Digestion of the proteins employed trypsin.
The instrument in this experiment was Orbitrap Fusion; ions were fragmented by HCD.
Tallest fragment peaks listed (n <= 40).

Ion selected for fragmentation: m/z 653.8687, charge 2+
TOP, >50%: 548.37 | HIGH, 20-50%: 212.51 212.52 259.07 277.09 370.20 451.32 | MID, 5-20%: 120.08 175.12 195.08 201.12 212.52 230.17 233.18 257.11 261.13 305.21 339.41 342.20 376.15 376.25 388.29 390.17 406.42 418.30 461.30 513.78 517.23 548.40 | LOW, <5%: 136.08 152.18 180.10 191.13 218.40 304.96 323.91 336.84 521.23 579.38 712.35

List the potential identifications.
[Acetyl]-VDIM[Oxidation]ELPK[TMTpro]
Confidence in the match: almost certain, 98%

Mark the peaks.
257.11 is b2 | 305.21 is tag ion | 342.20 is a3 | 370.20 is b3 | 376.15 is int(DIM[Oxidation]) | 390.17 is int(IM[Oxidation]E) | 451.32 is y1 | 517.23 is b4 | 548.37 is y2